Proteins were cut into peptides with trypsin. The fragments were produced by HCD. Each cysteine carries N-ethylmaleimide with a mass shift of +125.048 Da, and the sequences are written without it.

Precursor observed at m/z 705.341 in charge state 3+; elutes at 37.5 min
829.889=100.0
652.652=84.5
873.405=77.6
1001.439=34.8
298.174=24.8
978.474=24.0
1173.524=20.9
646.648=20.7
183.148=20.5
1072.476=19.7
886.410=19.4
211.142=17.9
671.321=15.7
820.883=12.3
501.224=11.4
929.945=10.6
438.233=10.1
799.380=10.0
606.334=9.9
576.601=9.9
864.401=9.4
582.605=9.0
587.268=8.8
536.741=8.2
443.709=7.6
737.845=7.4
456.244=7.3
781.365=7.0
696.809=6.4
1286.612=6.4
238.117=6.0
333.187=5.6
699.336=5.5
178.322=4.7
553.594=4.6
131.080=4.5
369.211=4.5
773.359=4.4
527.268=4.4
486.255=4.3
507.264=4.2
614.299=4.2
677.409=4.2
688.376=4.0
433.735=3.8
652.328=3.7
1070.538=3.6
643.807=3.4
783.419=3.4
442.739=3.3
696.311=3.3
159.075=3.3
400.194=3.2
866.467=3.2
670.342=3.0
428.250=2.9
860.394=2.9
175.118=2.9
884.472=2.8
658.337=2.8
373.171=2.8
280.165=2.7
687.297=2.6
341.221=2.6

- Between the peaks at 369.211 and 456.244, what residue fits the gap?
  Subtraction gives 87.033, which matches the residue mass of serine (S) (87.032).

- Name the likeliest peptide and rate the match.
  GTPLSPSSTLTAN[Deamidated]SQGSGHSAR (99%)

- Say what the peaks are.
  a2	131.080
b2	159.075
y1	175.118
int PL-CO	183.148
int PL	211.142
b3-H2O	238.117
int PLS-H2O	280.165
int PLS	298.174
y3	333.187
a4	341.221
b4	369.211
int PSST	373.171
y8++	400.194
a5	428.250
b5-H2O	438.233
y9++	443.709
b5	456.244
int PSSTL	486.255
y10++	501.224
y5	527.268
y11++	536.741
y12++	587.268
y6	614.299
y13++	643.807
y20+++	652.652
y7	671.321
precursor-H2O+++	699.336
y15++	737.845
y16++	781.365
y8	799.380
y17-H2O++	820.883
y17++	829.889
y18-H2O++	864.401
y18++	873.405
y9	886.410
y19++	929.945
y20++	978.474
y10	1001.439
y11	1072.476
y12	1173.524
y13	1286.612